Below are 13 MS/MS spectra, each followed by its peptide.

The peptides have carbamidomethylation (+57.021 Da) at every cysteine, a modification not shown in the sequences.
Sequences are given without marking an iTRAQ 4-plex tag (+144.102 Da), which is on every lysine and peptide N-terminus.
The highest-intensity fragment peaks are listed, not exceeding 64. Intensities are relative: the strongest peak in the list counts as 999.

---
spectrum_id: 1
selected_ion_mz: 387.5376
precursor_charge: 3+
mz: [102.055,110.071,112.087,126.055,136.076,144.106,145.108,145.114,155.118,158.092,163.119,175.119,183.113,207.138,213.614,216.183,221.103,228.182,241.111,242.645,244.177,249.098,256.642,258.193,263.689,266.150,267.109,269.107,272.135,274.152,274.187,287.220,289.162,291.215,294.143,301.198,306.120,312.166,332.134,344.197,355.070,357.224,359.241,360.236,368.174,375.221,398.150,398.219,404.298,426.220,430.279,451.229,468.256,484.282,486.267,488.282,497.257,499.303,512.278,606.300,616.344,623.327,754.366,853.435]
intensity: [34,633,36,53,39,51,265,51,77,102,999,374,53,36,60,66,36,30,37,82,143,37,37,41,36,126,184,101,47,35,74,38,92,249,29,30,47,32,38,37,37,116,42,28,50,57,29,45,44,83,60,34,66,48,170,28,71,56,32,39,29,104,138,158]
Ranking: {"ITASM[Oxidation]AHNR": "99%"}
Elemental formula: C44[13C]3H81N16[15N]O15S | Monoisotopic mass: 1159.5890 Da | Bonds covered: 7 of 8 | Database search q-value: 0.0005 | From protein: Band 3 anion transport protein (Slc4a1, P04919) | Order not shown by the fragments: S4-M5
Assignments:
110.071: immonium H
112.087: immonium R-NH3
145.108: whole tag
158.092: y1-NH3
175.119: y1
213.614: y3^2
258.193: b1
272.135: y2-NH3
289.162: y2
359.241: b2
426.220: y3
430.279: b3
497.257: y4
499.303: b4-H2O

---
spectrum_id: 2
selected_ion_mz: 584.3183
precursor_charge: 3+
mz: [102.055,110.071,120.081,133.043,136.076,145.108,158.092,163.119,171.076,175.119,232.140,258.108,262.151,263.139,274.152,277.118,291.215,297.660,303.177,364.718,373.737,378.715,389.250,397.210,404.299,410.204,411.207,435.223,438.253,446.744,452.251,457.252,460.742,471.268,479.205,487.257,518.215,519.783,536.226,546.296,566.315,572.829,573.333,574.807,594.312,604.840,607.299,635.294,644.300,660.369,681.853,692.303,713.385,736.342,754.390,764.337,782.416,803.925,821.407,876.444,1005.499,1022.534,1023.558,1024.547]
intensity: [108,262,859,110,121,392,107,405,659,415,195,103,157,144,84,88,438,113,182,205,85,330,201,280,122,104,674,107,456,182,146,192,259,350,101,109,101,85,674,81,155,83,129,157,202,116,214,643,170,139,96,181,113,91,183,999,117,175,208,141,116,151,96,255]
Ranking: {"VTKEESEGVDTLR": "99%"}
Elemental formula: C68[13C]6H127N19[15N]2O27 | Monoisotopic mass: 1749.9352 Da | Bonds covered: 7 of 12 | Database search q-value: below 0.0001 | From protein: Dynein axonemal heavy chain 8 (Dnah8, Q91XQ0) | Order not shown by the fragments: T2-E4, S6-E7, V9-D10, T11-L12
Assignments:
102.055: immonium E
145.108: whole tag
158.092: y1-NH3
175.119: y1
373.737: b4^2
389.250: y3
438.253: b5^2
487.257: y4-NH3
546.296: b7^2
574.807: b8^2
660.369: y6
681.853: b10^2
754.390: y12^2
876.444: y8

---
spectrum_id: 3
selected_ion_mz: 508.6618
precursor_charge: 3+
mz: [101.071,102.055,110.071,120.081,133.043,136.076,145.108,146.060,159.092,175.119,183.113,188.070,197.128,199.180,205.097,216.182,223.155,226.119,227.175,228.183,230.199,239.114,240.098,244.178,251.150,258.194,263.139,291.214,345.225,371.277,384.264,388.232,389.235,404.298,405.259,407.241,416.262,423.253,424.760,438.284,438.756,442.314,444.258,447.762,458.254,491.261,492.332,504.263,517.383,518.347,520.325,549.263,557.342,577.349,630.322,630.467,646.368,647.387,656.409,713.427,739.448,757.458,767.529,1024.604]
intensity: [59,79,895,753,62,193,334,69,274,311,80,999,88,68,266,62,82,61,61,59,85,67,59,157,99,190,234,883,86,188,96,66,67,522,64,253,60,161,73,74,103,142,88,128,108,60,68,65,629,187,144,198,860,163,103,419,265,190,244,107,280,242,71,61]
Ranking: {"LLADVTHLLLK": "99%"}
Elemental formula: C66[13C]6H126N16[15N]2O17 | Monoisotopic mass: 1522.9690 Da | Bonds covered: 10 of 10 | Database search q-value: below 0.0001 | From protein: Protein zyg-11 homolog B (Zyg11b, Q3UFS0) | Order not shown by the fragments: none
Assignments:
110.071: immonium H
145.108: whole tag
199.180: internal LL-CO
223.155: internal HL-CO
227.175: internal LL
230.199: a1
239.114: internal TH
251.150: internal HL
258.194: b1
291.214: y1
371.277: b2
384.264: y5^2
404.298: y2
438.756: b7-H2O^2
442.314: b3
447.762: b7^2
517.383: y3
557.342: b4
630.467: y4
656.409: b5
739.448: b6-H2O
757.458: b6
767.529: y5

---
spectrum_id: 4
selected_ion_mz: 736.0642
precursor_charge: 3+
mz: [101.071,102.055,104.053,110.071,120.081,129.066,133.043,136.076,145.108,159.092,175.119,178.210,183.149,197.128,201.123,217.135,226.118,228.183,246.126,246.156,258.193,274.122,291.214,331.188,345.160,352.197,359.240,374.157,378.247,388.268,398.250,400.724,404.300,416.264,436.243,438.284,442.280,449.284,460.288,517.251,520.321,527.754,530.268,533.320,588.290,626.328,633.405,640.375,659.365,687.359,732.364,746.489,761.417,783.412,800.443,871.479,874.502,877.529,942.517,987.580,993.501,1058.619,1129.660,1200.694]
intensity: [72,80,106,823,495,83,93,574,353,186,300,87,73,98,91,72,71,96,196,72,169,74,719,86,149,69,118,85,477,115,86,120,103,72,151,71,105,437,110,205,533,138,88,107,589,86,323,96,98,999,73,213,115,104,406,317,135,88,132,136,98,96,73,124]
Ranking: {"WADAVIAAGGDGTMLLAASK": "99%"}
Elemental formula: C92[13C]6H160N24[15N]2O29S | Monoisotopic mass: 2205.1707 Da | Bonds covered: 14 of 19 | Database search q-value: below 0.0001 | From protein: NAD kinase 2, mitochondrial (Nadk2, Q8C5H8) | Order not shown by the fragments: A2-D3, G9-T13
Assignments:
101.071: internal AG-CO
104.053: immonium M
129.066: internal AG
145.108: whole tag
159.092: immonium W
291.214: y1
331.188: b1
378.247: y2
449.284: y3
517.251: b3
520.321: y4
588.290: b4
633.405: y5
659.365: a5
687.359: b5
746.489: y6
800.443: b6
871.479: b7
877.529: y7
942.517: b8

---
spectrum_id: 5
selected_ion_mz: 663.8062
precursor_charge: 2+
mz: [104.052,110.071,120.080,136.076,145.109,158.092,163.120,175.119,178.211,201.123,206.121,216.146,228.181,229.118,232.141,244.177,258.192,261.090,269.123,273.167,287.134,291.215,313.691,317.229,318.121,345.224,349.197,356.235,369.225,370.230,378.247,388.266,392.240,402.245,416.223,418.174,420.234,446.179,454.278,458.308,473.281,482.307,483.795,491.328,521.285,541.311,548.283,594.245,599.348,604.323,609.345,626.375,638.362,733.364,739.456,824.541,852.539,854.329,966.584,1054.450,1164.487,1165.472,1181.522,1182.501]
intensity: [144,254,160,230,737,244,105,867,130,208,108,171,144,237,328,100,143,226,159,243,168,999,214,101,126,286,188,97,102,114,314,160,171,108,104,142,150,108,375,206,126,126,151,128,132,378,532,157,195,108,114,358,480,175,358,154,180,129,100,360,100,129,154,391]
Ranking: {"QSLMEMQCR": "99%"}
Elemental formula: C49[13C]3H91N16[15N]O17S3 | Monoisotopic mass: 1325.6012 Da | Bonds covered: 5 of 8 | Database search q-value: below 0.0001 | From protein: Optineurin (Optn, Q8K3K8) | Order not shown by the fragments: S2-L3, M6-C8
Assignments:
104.052: immonium M
145.109: whole tag
158.092: y1-NH3
175.119: y1
273.167: b1
318.121: y2-NH3
446.179: y3-NH3
473.281: b3
594.245: y4
604.323: b4
733.364: b5
854.329: y6
1054.450: y8

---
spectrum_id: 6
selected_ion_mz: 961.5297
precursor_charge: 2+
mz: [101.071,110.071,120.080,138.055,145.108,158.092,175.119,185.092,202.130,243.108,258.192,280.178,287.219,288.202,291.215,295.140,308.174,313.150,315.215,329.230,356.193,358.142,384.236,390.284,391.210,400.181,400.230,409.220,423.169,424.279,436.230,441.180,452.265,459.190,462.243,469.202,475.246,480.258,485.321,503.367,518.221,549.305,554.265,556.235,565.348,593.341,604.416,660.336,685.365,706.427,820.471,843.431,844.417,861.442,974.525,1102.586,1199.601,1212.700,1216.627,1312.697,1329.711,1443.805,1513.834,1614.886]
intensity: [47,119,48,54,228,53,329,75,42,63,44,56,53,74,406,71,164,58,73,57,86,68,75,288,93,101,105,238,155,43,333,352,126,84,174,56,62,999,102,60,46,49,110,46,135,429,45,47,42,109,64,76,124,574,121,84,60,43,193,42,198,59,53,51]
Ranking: {"YTAILNQIPSQSSSIR": "99%"}
Elemental formula: C81[13C]3H140N23[15N]O27 | Monoisotopic mass: 1921.0391 Da | Bonds covered: 11 of 15 | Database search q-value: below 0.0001 | From protein: Collagen alpha-1(XIV) chain (Col14a1, Q80X19) | Order not shown by the fragments: P9-Q11
Assignments:
101.071: immonium Q
145.108: whole tag
158.092: y1-NH3
175.119: y1
185.092: internal PS
243.108: internal NQ
280.178: a1
288.202: y2
295.140: internal PSQ-H2O
308.174: b1
313.150: internal PSQ
356.193: internal LNQ
391.210: b2-H2O
400.181: internal PSQS
409.220: b2
452.265: a3
462.243: b3-H2O
480.258: b3
549.305: y5
565.348: a4
593.341: b4
660.336: y6-NH3
706.427: b5
820.471: b6
843.431: y8-H2O
844.417: y8-NH3
861.442: y8
974.525: y9
1102.586: y10
1199.601: y11-NH3
1216.627: y11
1312.697: y12-NH3
1329.711: y12
1513.834: y14
1614.886: y15

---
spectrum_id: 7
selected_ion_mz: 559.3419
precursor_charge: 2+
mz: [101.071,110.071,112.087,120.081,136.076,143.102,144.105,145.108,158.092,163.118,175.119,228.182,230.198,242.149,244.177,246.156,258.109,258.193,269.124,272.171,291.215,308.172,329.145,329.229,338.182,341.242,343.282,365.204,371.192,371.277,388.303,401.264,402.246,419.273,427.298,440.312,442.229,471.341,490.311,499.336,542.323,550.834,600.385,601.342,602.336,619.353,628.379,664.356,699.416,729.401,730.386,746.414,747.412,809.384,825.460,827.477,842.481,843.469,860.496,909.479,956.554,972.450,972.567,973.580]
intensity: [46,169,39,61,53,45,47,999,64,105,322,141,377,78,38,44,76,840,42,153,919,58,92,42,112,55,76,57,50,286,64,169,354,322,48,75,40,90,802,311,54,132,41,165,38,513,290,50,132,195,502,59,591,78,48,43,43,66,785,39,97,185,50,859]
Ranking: {"LIQEAQK": "98%"}
Elemental formula: C44[13C]6H88N12[15N]2O14 | Monoisotopic mass: 1116.6746 Da | Bonds covered: 6 of 6 | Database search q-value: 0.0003 | Order not shown by the fragments: none
Assignments:
101.071: immonium Q
145.108: whole tag
230.198: a1
242.149: internal IQ
258.109: internal QE
258.193: b1
291.215: y1
329.145: internal QEA
343.282: a2
365.204: y5-H2O^2
371.192: internal IQE
371.277: b2
401.264: y2-H2O
402.246: y2-NH3
419.273: y2
442.229: internal IQEA
471.341: a3
490.311: y3
499.336: b3
550.834: precursor-NH3^2
600.385: a4
601.342: y4-H2O
619.353: y4
628.379: b4
699.416: b5
729.401: y5-H2O
730.386: y5-NH3
747.412: y5
827.477: b6
842.481: y6-H2O
843.469: y6-NH3
860.496: y6

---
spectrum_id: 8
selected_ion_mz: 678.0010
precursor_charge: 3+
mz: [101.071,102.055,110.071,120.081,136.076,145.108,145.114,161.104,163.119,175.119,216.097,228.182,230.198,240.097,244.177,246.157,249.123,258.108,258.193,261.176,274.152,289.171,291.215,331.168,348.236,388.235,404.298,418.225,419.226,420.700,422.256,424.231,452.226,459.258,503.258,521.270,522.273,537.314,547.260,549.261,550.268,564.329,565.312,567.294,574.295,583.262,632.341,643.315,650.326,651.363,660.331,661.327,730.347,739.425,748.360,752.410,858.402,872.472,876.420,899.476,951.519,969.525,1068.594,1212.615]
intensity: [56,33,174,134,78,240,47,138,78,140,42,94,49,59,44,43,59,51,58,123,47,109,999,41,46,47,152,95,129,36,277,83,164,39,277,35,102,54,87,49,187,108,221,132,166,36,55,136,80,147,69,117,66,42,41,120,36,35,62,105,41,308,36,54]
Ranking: {"VGSDASSQQEFTSCLK": "99%"}
Elemental formula: C79[13C]6H138N22[15N]2O31S | Monoisotopic mass: 2030.9823 Da | Bonds covered: 13 of 15 | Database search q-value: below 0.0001 | From protein: Peroxisomal biogenesis factor 19 (Pex19, Q8VCI5) | Order not shown by the fragments: G2-S3, Q9-E10
Assignments:
101.071: immonium Q
102.055: immonium E
120.081: immonium F
145.108: whole tag
244.177: b1
274.152: y3-NH3^2
291.215: y1
388.235: b3
404.298: y2
503.258: b4
564.329: y3
574.295: b5
643.315: b6-H2O
651.363: y4
661.327: b6
730.347: b7-H2O
748.360: b7
752.410: y5
858.402: b8-H2O
876.420: b8
899.476: y6

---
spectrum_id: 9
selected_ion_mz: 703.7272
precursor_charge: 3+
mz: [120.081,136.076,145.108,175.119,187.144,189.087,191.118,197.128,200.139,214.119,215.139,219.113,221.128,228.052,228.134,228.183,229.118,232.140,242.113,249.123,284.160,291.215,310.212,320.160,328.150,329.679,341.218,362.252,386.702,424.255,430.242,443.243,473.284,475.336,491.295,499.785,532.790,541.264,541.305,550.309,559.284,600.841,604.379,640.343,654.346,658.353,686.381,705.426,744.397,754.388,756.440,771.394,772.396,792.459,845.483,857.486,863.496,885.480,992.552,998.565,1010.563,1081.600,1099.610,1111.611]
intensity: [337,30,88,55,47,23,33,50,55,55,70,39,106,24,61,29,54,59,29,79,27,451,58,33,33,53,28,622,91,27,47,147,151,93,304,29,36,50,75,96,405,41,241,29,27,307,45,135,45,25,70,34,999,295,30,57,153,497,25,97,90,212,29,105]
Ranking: {"SPTEVNLLTFASTLEAK": "99%"}
Elemental formula: C89[13C]6H157N21[15N]2O30 | Monoisotopic mass: 2108.1609 Da | Bonds covered: 15 of 16 | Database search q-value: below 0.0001 | From protein: Prominin-1 (Prom1, O54990) | Order not shown by the fragments: P2-T3
Assignments:
120.081: immonium F
145.108: whole tag
187.144: internal LT-CO
189.087: internal ST
191.118: internal FA-CO
197.128: internal LT-H2O
200.139: internal NL-CO
214.119: internal VN
215.139: internal LT
219.113: internal FA
221.128: internal TF-CO
228.134: internal NL
229.118: internal EV
232.140: b1
249.123: internal TF
291.215: y1
320.160: internal TFA
328.150: internal PTE
341.218: internal NLL
362.252: y2
430.242: b3
473.284: y3-H2O
491.295: y3
541.264: internal PTEVN
559.284: b4
604.379: y4
640.343: b5-H2O
654.346: internal PTEVNL
658.353: b5
705.426: y5
744.397: a6
754.388: b6-H2O
772.396: b6
792.459: y6
845.483: y7-H2O
857.486: a7
863.496: y7
885.480: b7
992.552: y8-H2O
998.565: b8
1010.563: y8
1081.600: b9-H2O
1099.610: b9
1111.611: y9

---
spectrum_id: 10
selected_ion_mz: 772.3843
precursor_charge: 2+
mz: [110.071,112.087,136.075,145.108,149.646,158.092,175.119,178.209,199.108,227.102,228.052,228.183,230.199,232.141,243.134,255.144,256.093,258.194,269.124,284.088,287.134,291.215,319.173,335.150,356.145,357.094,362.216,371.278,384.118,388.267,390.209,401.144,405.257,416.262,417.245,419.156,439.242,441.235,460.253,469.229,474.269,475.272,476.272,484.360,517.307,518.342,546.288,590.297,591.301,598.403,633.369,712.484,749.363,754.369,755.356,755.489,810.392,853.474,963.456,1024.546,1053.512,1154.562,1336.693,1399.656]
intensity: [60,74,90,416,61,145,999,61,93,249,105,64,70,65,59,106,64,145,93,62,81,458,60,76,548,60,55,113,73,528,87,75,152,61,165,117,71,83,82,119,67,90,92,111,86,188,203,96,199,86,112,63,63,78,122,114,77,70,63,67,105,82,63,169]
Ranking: {"SSATGSVFTGCAVR": "90%"}
Elemental formula: C61[13C]3H106N19[15N]O22S | Monoisotopic mass: 1542.7582 Da | Bonds covered: 6 of 13 | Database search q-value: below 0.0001 | From protein: Trans-L-3-hydroxyproline dehydratase (L3hypdh, Q9CXA2) | Order not shown by the fragments: G5-V7, F8-V13
Assignments:
112.087: immonium R-NH3
145.108: whole tag
158.092: y1-NH3
175.119: y1
232.141: b1
319.173: b2
362.216: a3
390.209: b3
810.392: y7
1053.512: y10
1154.562: y11

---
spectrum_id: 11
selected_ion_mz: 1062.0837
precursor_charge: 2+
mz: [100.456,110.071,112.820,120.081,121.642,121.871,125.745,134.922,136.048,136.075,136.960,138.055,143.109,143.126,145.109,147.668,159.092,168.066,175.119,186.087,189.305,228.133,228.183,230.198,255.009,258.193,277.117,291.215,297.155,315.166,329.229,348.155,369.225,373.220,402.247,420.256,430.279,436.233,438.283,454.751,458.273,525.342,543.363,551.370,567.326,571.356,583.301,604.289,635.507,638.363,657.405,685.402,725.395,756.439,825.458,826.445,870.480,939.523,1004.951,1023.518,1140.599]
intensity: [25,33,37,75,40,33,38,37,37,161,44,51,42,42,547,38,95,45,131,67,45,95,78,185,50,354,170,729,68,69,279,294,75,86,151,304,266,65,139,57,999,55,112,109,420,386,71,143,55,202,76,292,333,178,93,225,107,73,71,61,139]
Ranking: {"IAELNANLSNLTSAFEK": "99%"}
Elemental formula: C88[13C]6H155N23[15N]2O30 | Monoisotopic mass: 2122.1514 Da | Bonds covered: 15 of 16 | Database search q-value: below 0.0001 | From protein: Dynein axonemal heavy chain 17 (Dnah17, Q69Z23) | Order not shown by the fragments: S9-N10
Assignments:
120.081: immonium F
145.109: whole tag
186.087: internal NA
228.133: internal LN
230.198: a1
258.193: b1
277.117: internal FE
291.215: y1
297.155: internal NLS-H2O
315.166: internal NLS
329.229: b2
348.155: internal AFE
402.247: y2-H2O
420.256: y2
430.279: a3
458.273: b3
543.363: a4
567.326: y3
571.356: b4
638.363: y4
657.405: a5
685.402: b5
725.395: y5
756.439: b6
826.445: y6
870.480: b7
939.523: y7
1140.599: y9

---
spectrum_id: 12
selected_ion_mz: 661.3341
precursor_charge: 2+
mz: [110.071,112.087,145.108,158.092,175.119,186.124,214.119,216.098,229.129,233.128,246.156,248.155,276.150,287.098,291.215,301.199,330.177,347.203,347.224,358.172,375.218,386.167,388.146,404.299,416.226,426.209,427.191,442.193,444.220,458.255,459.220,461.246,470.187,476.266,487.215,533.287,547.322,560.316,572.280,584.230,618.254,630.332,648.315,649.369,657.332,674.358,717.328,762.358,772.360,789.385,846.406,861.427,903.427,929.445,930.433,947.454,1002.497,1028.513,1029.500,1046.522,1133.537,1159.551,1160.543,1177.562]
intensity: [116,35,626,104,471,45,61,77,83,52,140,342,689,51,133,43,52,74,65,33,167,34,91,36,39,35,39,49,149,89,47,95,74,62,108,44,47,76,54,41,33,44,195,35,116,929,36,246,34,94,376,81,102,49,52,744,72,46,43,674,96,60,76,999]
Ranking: {"MVTGDNVNTAR": "99%"}
Elemental formula: C50[13C]3H92N17[15N]O19S | Monoisotopic mass: 1320.6578 Da | Bonds covered: 10 of 10 | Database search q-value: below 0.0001 | From protein: Plasma membrane calcium-transporting ATPase 4 (Atp2b4, Q6Q477) | Order not shown by the fragments: none
Assignments:
112.087: immonium R-NH3
145.108: whole tag
158.092: y1-NH3
175.119: y1
186.124: internal NV-CO
214.119: internal NV
216.098: internal NT
229.129: y2-NH3
246.156: y2
248.155: a1
276.150: b1
287.098: internal GDN
330.177: y3-NH3
347.203: y3
347.224: a2
375.218: b2
386.167: internal GDNV
388.146: internal TGDN
444.220: y4-NH3
458.255: b3-H2O
461.246: y4
476.266: b3
533.287: b4
560.316: y5
648.315: b5
657.332: y6-NH3
674.358: y6
762.358: b6
772.360: y7-NH3
789.385: y7
846.406: y8
861.427: b7
929.445: y9-H2O
930.433: y9-NH3
947.454: y9
1028.513: y10-H2O
1029.500: y10-NH3
1046.522: y10

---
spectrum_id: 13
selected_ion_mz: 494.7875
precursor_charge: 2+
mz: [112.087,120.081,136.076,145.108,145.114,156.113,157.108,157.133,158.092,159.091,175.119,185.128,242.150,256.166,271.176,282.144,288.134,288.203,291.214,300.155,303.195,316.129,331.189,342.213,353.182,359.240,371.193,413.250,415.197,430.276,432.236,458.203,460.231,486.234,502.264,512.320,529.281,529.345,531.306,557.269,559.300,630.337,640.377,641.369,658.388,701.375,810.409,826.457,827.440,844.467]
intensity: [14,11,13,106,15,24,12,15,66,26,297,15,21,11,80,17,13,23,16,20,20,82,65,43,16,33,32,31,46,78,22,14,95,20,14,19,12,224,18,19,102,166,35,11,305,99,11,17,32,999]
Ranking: {"WEVAALR": "99%"}
Elemental formula: C43[13C]3H73N12[15N]O11 | Monoisotopic mass: 987.5624 Da | Bonds covered: 6 of 6 | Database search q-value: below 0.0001 | From protein: Cytochrome b-c1 complex subunit 2, mitochondrial (Uqcrc2, Q9DB77) | Order not shown by the fragments: none
Assignments:
112.087: immonium R-NH3
145.108: whole tag
157.108: y1-H2O
157.133: internal AL-CO
158.092: y1-NH3
159.091: immonium W
175.119: y1
185.128: internal AL
242.150: internal VAA
256.166: internal AAL
271.176: y2-NH3
282.144: internal EVA-H2O
288.203: y2
300.155: internal EVA
303.195: a1
331.189: b1
342.213: y3-NH3
359.240: y3
371.193: internal EVAA
413.250: y4-NH3
430.276: y4
432.236: a2
460.231: b2
512.320: y5-NH3
529.345: y5
531.306: a3
559.300: b3
630.337: b4
640.377: y6-H2O
658.388: y6
701.375: b5

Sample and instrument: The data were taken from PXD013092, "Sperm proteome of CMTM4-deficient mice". Organism: Mus musculus. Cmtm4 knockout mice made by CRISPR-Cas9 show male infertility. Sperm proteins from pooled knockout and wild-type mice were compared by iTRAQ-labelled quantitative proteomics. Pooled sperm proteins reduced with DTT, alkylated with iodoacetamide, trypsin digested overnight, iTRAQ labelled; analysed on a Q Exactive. Proteins were subjected to digestion with trypsin. The data come from Q Exactive.